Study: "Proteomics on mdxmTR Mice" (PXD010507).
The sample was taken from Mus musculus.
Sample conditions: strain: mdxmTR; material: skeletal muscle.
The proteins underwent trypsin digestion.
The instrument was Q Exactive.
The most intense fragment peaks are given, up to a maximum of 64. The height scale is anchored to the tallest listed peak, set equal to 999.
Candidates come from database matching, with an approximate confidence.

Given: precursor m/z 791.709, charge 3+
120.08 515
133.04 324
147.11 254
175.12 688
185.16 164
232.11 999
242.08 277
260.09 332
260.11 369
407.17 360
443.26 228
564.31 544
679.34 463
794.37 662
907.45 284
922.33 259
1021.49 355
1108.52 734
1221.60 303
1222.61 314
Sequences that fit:
* C[Carbamidomethyl]VFMDADTLVLSNIDDLFER	99%
Mods: carbamidomethylation on C1; Formula: C103H161N25O35S2; Share of listed intensity explained: 85%; Bonds covered: 10 of 19; Source protein: Glycogenin-1 (Gyg1, Q9R062); Protein positions: 98-117; Protein's organism: Mus musculus; Residues whose order the peaks leave open: C1-V2, M4-V10, L17-E19
What each peak is: 120.08 immonium F; 133.04 a1; 175.12 y1; 232.11 a2; 260.11 b2; 407.17 b3; 564.31 y4; 679.34 y5; 794.37 y6; 907.45 y7; 922.33 b8-18; 1021.49 y8; 1108.52 y9; 1221.60 y10; 1222.61 y10+i